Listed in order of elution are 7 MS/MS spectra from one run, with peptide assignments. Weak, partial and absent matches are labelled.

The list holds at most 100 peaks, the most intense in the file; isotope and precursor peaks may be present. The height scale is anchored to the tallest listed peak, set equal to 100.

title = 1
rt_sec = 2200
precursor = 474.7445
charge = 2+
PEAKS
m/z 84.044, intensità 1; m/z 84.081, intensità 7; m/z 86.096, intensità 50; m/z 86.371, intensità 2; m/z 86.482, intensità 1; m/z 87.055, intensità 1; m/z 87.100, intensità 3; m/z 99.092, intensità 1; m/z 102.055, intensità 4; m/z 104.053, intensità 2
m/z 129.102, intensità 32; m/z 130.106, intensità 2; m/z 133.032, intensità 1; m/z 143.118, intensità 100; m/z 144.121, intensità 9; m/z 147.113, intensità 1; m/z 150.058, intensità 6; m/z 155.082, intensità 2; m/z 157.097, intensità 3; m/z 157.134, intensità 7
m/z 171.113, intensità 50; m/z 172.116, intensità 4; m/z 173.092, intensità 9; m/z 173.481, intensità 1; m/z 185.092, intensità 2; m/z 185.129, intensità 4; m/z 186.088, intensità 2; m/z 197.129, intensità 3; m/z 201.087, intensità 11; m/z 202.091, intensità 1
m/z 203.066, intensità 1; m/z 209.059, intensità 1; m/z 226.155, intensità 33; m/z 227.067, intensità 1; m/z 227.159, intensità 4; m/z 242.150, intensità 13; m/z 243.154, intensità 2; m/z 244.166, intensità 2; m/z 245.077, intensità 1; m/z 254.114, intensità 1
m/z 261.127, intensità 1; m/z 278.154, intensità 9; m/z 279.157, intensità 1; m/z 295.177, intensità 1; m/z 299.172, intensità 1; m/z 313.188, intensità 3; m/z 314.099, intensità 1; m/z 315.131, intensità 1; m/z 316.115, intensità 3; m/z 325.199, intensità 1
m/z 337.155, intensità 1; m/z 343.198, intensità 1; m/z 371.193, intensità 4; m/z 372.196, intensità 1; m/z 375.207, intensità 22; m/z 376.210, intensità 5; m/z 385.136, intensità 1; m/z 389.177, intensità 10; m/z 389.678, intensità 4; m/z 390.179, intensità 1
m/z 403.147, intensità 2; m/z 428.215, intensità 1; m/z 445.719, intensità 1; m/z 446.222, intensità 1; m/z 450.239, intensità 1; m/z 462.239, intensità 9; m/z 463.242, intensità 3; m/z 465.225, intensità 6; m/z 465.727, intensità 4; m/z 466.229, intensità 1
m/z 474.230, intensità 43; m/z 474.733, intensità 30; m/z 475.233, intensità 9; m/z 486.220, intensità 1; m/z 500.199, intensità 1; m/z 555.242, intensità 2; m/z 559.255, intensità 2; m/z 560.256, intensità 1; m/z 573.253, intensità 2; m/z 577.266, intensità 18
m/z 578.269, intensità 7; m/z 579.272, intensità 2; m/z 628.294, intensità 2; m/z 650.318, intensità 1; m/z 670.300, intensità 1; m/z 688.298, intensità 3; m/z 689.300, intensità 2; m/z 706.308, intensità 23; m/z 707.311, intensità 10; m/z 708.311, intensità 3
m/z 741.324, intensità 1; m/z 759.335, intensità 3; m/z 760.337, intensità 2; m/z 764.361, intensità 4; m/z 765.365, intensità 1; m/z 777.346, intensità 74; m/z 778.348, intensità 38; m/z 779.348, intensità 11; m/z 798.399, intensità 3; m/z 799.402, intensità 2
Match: ALQADLGNF 50% / ALNAEIKSC 10%
Ions assigned under the best match: 337.155 y3, 450.239 y4, 764.361 y7, 185.129 b2, 313.188 b3, 295.177 b3-H2O, 157.134 a2, 84.044 imm. Q-NH3, 86.096 imm. L/I, 87.055 imm. N, 765.365 y7 iso1
Likely interfering peptide: GLAEDSPKM (2+), giving 150.058 y1, 171.113 b2, 242.150 b3, 278.154 y2, 371.193 b4, 375.207 y3, 462.239 y4, 486.220 b5, 573.253 b6, 577.266 y5, 706.308 y6, 777.346 y7, 798.399 b8

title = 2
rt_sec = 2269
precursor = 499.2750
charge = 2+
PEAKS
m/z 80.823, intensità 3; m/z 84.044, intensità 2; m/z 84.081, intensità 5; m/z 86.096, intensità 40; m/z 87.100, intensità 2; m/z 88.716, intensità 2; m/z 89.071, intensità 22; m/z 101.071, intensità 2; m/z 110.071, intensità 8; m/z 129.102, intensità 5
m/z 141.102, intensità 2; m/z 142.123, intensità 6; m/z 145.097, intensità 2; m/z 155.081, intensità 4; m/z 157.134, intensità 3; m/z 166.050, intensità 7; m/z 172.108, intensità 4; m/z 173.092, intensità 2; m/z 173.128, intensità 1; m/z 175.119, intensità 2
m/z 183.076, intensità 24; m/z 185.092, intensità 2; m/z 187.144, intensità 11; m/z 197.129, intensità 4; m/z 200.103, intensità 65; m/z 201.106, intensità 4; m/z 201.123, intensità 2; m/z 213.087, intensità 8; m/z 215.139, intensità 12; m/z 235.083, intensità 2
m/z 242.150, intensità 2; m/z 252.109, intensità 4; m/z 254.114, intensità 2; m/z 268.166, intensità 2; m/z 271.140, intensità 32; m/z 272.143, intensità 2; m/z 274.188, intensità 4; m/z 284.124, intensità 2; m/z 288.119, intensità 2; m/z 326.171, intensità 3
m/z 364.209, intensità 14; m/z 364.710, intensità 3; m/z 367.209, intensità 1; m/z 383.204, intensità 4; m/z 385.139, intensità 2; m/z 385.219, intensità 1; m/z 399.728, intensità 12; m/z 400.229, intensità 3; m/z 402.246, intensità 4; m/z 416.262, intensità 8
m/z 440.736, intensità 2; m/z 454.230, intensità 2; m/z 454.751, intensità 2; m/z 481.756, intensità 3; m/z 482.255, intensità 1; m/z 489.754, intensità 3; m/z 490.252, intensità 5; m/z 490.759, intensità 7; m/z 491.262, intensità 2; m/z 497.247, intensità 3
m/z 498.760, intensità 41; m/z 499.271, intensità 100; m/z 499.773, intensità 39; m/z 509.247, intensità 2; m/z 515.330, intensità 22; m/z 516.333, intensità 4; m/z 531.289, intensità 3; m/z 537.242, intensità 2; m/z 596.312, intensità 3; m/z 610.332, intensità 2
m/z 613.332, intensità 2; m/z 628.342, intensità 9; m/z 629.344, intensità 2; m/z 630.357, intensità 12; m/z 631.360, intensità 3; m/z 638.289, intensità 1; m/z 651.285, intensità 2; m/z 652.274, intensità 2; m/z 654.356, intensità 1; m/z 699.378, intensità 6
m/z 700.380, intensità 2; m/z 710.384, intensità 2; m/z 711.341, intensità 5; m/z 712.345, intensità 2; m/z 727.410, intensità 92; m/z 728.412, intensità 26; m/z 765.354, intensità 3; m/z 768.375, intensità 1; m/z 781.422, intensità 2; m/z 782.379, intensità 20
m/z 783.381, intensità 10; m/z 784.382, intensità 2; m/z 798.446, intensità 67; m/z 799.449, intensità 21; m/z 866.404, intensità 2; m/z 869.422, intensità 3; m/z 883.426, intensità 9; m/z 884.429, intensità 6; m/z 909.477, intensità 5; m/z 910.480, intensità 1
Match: AQAPDLQRV 99%
Modifications: none | Cleavages seen: 7 of 8 | Protein's organism: Homo sapiens
Ions assigned: 274.188 y2, 402.246 y3, 515.330 y4, 630.357 y5, 727.410 y6, 364.209 y6^2, 798.446 y7, 399.728 y7^2, 200.103 b2, 271.140 b3, 440.736 b8^2, 385.219 y3-NH3, 613.332 y5-NH3, 710.384 y6-NH3, 781.422 y7-NH3, 909.477 y8-NH3, 454.751 y8-H2O^2, 183.076 b2-NH3, 254.114 b3-NH3, 172.108 a2, 490.759 precursor-NH3^2, 185.092 int. PD-CO, 213.087 int. PD, 242.150 int. LQ, 284.124 int. APD, 326.171 int. PDL, 454.230 int. PDLQ, 610.332 int. PDLQR, 84.044 imm. Q-NH3, 86.096 imm. L/I, 101.071 imm. Q, 87.100 imm. L/I iso1, 201.106 b2 iso1, 272.143 b3 iso1, 364.710 y6^2 iso1, 400.229 y7^2 iso1, 491.262 precursor-NH3^2 iso1, 516.333 y4 iso1, 631.360 y5 iso1, 728.412 y6 iso1, 799.449 y7 iso1, 910.480 y8-NH3 iso1

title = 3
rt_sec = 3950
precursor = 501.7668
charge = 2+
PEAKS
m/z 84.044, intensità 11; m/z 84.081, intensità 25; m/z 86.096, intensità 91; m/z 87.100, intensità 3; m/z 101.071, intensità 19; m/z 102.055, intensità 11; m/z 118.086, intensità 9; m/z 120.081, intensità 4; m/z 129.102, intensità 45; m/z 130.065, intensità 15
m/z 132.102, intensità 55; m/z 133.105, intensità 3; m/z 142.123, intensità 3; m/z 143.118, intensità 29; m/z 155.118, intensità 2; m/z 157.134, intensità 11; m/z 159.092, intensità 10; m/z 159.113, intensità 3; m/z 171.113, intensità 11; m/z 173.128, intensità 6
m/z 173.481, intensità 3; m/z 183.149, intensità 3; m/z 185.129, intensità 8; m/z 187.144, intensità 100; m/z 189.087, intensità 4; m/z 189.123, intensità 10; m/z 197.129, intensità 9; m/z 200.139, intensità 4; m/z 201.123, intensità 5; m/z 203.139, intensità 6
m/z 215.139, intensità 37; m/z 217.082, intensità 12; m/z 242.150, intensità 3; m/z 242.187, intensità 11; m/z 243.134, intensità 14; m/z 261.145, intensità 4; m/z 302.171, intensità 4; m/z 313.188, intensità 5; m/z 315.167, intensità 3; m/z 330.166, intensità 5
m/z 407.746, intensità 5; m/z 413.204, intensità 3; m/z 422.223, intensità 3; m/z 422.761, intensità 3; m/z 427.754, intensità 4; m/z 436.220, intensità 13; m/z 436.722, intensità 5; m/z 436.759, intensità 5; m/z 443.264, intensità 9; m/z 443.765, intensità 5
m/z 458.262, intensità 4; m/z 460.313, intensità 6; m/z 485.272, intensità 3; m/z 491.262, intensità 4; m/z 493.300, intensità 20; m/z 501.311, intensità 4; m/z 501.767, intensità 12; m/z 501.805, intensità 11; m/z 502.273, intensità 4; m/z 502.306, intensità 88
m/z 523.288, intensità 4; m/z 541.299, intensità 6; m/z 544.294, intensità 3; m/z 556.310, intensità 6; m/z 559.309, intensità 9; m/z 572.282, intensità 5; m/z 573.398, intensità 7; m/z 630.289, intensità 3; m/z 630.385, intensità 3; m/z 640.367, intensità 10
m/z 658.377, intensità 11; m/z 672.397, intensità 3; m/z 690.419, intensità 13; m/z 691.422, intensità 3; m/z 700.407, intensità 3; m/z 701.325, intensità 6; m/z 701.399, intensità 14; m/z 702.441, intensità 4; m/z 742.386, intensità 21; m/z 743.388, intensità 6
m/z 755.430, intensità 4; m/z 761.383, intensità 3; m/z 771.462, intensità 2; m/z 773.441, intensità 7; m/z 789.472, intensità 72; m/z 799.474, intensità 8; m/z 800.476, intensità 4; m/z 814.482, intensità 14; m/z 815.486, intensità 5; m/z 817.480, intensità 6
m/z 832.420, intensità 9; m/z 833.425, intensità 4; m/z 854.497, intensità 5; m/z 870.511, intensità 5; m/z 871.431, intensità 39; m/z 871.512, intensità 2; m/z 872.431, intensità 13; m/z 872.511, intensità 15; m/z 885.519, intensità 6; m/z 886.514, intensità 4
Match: GLAKDAWEI 98%
Modifications: none | Cleavages seen: 6 of 8
Ions assigned: 132.102 y1, 261.145 y2, 761.383 y6, 832.420 y7, 171.113 b2, 242.150 b3, 485.272 b5, 556.310 b6, 742.386 b7, 871.431 b8, 436.220 b8^2, 243.134 y2-H2O, 143.118 a2, 501.767 precursor^2, 315.167 int. AKD, 84.044 imm. E-H2O, 84.081 imm. K-NH3, 86.096 imm. L/I, 102.055 imm. E, 159.092 imm. W, 87.100 imm. L/I iso1, 133.105 y1 iso1, 436.722 b8^2 iso1, 502.273 precursor^2 iso1, 743.388 b7 iso1, 833.425 y7 iso1, 872.431 b8 iso1
Likely interfering peptide: TLSELKTVL (2+), giving 215.139 b2, 302.171 b3, 460.313 y4, 544.294 b5, 573.398 y5, 672.397 b6, 702.441 y6, 773.441 b7, 789.472 y7, 872.511 b8

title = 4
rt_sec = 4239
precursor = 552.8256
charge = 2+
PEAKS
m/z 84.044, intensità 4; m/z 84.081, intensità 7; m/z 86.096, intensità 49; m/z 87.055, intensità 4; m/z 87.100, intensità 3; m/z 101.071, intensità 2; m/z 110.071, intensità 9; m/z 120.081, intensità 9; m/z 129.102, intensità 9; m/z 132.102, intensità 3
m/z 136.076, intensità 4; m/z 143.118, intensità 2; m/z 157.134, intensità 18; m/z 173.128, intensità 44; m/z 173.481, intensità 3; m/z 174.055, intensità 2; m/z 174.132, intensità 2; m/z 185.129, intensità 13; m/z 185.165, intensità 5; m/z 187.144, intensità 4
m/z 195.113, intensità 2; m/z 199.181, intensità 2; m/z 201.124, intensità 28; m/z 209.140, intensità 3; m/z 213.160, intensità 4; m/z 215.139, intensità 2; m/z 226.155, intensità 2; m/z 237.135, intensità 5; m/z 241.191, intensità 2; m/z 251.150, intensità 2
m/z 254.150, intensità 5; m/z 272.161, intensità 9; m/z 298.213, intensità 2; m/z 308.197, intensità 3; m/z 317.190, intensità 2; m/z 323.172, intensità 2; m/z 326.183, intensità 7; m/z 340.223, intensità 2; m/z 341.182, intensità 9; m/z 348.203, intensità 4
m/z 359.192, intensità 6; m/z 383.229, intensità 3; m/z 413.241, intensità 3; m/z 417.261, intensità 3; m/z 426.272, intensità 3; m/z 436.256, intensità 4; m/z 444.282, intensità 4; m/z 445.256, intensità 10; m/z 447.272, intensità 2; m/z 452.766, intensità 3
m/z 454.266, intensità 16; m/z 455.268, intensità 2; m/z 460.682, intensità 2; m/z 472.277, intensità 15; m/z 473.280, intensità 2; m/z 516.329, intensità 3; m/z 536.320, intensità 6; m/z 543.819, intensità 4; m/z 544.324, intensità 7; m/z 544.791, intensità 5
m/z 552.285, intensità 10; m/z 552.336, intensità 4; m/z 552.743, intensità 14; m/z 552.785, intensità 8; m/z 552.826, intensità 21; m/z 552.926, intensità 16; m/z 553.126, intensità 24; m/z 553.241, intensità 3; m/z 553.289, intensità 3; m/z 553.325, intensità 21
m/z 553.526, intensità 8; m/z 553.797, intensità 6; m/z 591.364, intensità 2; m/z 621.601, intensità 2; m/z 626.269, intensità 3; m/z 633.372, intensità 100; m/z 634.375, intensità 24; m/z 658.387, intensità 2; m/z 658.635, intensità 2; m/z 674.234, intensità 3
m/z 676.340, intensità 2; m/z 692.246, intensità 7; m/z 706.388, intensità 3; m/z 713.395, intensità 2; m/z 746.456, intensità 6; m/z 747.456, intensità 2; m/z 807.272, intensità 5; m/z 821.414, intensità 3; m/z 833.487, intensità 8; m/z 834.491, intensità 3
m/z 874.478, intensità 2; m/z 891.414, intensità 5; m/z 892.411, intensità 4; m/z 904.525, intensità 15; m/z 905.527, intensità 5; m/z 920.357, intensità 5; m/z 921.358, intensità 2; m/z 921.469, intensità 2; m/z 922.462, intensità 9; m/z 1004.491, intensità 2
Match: SLASLPPLHVA 99%
Modifications: none | Cleavages seen: 6 of 10 | Protein's organism: Homo sapiens
Ions assigned: 326.183 y3, 536.320 y5, 633.372 y6, 317.190 y6^2, 746.456 y7, 833.487 y8, 904.525 y9, 452.766 y9^2, 201.124 b2, 272.161 b3, 359.192 b4, 472.277 b5, 254.150 b3-H2O, 341.182 b4-H2O, 454.266 b5-H2O, 173.128 a2, 444.282 a5, 543.819 precursor-H2O^2, 552.826 precursor^2, 195.113 int. PP, 209.140 int. HV-CO, 237.135 int. HV, 251.150 int. LH, 308.197 int. LPP, 348.203 int. PLH, 445.256 int. PPLH, 447.272 int. PLHV, 544.324 int. PPLHV, 86.096 imm. L/I, 110.071 imm. H, 87.100 imm. L/I iso1, 174.132 a2 iso1, 455.268 b5-H2O iso1, 473.280 b5 iso1, 634.375 y6 iso1, 747.456 y7 iso1, 834.491 y8 iso1, 905.527 y9 iso1
Likely interfering peptide: ALTDDGRVFL (2+), giving 132.102 y1, 185.129 b2, 591.364 y5, 706.388 y6, 821.414 y7, 922.462 y8

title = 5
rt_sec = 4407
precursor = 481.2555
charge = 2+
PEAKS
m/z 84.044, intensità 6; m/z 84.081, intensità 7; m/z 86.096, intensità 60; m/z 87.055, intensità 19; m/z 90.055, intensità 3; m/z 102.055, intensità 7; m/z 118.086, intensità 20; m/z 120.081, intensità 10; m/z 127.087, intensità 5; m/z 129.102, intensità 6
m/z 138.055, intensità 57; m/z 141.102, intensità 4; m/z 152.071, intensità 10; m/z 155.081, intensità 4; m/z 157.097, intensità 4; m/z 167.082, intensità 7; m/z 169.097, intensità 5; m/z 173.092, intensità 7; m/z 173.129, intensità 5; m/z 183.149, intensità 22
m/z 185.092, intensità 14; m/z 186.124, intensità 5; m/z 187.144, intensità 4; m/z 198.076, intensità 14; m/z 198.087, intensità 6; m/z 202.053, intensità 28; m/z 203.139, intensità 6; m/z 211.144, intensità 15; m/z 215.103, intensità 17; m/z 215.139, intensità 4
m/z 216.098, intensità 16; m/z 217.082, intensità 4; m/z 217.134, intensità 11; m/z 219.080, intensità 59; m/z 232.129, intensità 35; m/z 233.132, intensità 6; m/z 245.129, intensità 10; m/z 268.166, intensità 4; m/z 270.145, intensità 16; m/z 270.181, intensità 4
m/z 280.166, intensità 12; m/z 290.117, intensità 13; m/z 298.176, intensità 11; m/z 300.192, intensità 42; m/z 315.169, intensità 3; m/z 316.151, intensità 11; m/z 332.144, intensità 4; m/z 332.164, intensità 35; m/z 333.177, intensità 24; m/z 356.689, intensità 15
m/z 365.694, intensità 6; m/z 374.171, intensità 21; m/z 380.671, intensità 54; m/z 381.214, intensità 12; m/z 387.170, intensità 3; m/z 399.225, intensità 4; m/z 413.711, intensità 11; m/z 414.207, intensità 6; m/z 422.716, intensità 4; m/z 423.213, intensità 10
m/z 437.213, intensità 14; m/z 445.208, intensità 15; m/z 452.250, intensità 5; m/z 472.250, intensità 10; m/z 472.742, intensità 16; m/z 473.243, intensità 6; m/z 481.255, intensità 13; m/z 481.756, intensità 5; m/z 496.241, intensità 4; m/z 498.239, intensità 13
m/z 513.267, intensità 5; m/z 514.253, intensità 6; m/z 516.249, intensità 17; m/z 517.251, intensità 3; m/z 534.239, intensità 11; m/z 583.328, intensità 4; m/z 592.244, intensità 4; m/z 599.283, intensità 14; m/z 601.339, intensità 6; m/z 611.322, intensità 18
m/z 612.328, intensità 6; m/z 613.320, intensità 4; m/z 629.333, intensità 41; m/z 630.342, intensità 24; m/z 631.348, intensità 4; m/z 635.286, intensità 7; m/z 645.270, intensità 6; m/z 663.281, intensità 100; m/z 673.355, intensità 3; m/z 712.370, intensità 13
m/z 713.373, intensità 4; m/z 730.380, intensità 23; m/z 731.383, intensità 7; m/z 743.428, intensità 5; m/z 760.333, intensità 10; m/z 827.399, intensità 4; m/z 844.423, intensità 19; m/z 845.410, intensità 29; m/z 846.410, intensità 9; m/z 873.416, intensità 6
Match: AM[Oxidation]LPSITNV 99%
Modifications: oxidation on M2 | Cleavages seen: 6 of 8 | Protein's organism: Homo sapiens
Ions assigned: 118.086 y1, 232.129 y2, 333.177 y3, 743.428 y7, 219.080 b2, 332.164 b3, 516.249 b5, 629.333 b6, 730.380 b7, 844.423 b8, 215.103 y2-NH3, 315.169 y3-H2O, 316.151 y3-NH3, 613.320 y6-NH3, 155.081 b2-CH4SO, 268.166 b3-CH4SO, 452.250 b5-CH4SO, 498.239 b5-H2O, 611.322 b6-H2O, 712.370 b7-H2O, 827.399 b8-NH3, 601.339 a6, 472.250 precursor-H2O^2, 472.742 precursor-NH3^2, 481.255 precursor^2, 280.166 int. LPS-H2O, 298.176 int. LPS, 399.225 int. PSIT, 445.208 int. M[Oxidation]LPS, 513.267 int. PSITN, 86.096 imm. L/I, 87.055 imm. N, 233.132 y2 iso1, 473.243 precursor-NH3^2 iso1, 481.756 precursor^2 iso1, 517.251 b5 iso1, 612.328 b6-H2O iso1, 630.342 b6 iso1, 631.348 b6 iso2, 713.373 b7-H2O iso1, 731.383 b7 iso1

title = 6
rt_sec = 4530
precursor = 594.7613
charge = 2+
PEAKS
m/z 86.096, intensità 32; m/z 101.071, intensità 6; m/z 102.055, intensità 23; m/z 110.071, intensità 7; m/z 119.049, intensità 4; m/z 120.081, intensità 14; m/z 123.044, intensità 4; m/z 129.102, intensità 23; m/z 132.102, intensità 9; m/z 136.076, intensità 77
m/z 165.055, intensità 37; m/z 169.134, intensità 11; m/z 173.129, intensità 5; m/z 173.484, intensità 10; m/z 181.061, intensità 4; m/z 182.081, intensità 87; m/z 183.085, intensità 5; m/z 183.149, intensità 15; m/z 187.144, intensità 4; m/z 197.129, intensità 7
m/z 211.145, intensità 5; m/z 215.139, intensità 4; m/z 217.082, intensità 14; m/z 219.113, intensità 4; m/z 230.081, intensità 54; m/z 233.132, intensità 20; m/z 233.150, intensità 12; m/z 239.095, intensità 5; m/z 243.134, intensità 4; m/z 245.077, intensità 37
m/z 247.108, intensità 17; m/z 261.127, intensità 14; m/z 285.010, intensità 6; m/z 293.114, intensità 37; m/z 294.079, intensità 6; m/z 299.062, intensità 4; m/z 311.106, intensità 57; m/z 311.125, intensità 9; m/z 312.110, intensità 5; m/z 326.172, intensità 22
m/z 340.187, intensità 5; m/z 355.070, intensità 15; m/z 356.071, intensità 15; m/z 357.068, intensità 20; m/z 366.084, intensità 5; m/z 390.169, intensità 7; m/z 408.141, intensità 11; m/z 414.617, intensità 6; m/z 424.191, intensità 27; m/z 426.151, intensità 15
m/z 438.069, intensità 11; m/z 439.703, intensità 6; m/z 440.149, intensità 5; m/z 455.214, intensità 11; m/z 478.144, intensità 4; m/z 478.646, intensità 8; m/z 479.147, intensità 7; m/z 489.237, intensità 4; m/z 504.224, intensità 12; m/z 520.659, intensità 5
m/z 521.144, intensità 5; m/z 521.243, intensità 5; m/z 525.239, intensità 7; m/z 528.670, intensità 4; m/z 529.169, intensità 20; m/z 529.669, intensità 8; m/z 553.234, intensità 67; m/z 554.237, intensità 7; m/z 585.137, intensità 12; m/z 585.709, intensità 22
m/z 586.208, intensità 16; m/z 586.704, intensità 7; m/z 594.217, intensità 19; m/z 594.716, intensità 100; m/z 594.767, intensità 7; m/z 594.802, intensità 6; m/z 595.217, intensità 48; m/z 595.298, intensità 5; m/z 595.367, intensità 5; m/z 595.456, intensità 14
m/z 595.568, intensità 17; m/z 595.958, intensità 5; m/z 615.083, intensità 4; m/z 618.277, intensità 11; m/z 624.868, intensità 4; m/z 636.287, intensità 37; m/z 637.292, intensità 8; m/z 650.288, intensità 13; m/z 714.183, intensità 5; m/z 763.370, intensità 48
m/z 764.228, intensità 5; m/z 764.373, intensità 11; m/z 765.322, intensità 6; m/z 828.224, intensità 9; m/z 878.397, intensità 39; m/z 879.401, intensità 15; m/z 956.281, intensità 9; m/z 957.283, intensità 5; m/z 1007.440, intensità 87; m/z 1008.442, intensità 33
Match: YM[Oxidation]IEPIDEY 99%
Modifications: oxidation on M2 | Cleavages seen: 7 of 8 | Protein's organism: Homo sapiens
Ions assigned: 182.081 y1, 311.125 y2, 426.151 y3, 636.287 y5, 311.106 b2, 424.191 b3, 553.234 b4, 650.288 b5, 763.370 b6, 878.397 b7, 1007.440 b8, 293.114 y2-H2O, 408.141 y3-H2O, 618.277 y5-H2O, 247.108 b2-CH4SO, 489.237 b4-CH4SO, 525.239 a4, 183.149 int. PI-CO, 211.145 int. PI, 215.139 int. IE-CO, 217.082 int. DE-CO, 233.132 int. M[Oxidation]I-CO, 243.134 int. IE, 245.077 int. DE, 261.127 int. M[Oxidation]I, 326.172 int. PID, 340.187 int. IEP, 390.169 int. M[Oxidation]IE, 455.214 int. EPID, 86.096 imm. L/I, 102.055 imm. E, 136.076 imm. Y, 183.085 y1 iso1, 312.110 b2 iso1, 554.237 b4 iso1, 637.292 y5 iso1, 764.373 b6 iso1, 879.401 b7 iso1, 1008.442 b8 iso1

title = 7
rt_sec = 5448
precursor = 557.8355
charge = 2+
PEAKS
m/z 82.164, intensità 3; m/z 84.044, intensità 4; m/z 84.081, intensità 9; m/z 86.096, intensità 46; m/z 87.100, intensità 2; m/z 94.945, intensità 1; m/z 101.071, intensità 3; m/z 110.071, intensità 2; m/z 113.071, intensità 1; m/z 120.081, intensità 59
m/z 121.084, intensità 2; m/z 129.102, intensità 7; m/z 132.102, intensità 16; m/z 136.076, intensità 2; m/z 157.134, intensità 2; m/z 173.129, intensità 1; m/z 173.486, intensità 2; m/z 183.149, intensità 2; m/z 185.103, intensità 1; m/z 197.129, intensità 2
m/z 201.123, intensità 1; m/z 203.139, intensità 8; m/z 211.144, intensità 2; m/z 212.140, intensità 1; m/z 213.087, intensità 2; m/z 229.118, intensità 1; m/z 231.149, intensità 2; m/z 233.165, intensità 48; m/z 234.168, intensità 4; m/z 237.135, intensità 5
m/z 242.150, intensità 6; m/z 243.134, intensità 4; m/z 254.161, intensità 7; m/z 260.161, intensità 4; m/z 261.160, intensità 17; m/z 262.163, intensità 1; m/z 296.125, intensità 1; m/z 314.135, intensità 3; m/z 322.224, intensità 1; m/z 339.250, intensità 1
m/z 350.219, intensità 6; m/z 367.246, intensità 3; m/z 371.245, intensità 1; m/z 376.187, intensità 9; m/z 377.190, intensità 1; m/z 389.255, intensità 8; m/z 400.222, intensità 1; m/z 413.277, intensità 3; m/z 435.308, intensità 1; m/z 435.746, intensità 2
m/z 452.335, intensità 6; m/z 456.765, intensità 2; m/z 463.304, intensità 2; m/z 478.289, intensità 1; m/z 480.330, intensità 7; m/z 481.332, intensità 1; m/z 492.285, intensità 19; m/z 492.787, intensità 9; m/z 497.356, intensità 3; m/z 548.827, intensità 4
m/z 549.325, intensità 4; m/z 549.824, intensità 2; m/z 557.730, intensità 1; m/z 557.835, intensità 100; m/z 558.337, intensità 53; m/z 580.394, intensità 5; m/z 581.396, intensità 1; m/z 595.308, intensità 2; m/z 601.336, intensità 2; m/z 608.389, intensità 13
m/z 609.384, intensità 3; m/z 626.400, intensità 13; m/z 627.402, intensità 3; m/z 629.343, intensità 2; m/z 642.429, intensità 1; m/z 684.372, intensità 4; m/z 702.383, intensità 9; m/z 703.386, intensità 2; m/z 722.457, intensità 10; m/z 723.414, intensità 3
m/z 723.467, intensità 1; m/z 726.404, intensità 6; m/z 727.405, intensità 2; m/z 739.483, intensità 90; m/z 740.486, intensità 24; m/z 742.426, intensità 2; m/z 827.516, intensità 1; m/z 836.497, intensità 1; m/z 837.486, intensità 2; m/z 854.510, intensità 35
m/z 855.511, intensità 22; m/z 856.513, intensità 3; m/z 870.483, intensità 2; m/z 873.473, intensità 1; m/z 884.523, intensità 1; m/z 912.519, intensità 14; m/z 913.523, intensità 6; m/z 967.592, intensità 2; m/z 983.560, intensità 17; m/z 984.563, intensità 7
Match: FIDPRLLQI 99%
Modifications: none | Cleavages seen: 8 of 8 | Protein's organism: Homo sapiens
Ions assigned: 132.102 y1, 260.161 y2, 642.429 y5, 739.483 y6, 854.510 y7, 967.592 y8, 261.160 b2, 376.187 b3, 629.343 b5, 742.426 b6, 983.560 b8, 492.285 b8^2, 242.150 y2-H2O, 243.134 y2-NH3, 722.457 y6-NH3, 836.497 y7-H2O, 233.165 a2, 548.827 precursor-H2O^2, 549.325 precursor-NH3^2, 557.835 precursor^2, 201.123 int. ID-CO, 213.087 int. DP, 229.118 int. ID, 254.161 int. PR, 367.246 int. PRL, 480.330 int. PRLL, 608.389 int. PRLLQ, 84.044 imm. Q-NH3, 86.096 imm. L/I, 101.071 imm. Q, 120.081 imm. F, 87.100 imm. L/I iso1, 121.084 imm. F iso1, 234.168 a2 iso1, 262.163 b2 iso1, 377.190 b3 iso1, 481.332 int. PRLL iso1, 492.787 b8^2 iso1, 549.824 precursor-NH3^2 iso1, 558.337 precursor^2 iso1, 723.467 y6-NH3 iso1, 740.486 y6 iso1, 855.511 y7 iso1, 856.513 y7 iso2, 984.563 b8 iso1
Likely interfering peptide: KLFPDTPLAL (2+), giving 203.139 y2, 389.255 b3, 413.277 y4, 601.336 b5, 702.383 b6, 726.404 y7, 873.473 y8, 912.519 b8

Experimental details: Sample from Homo sapiens. The sample: run type: fraction series; strain: SK-N-MC expressing HLA-A*02:01; material: cells; health: Ewing sarcoma; treatment: interferon gamma; dose: 100 IU/mL; time: 24 h; extract: HLA class I peptides (bb7.2 immunoprecipitation); fraction: 3. Protease treatment was omitted before the peptides were measured. Instrument and fragmentation method: Orbitrap Fusion, HCD.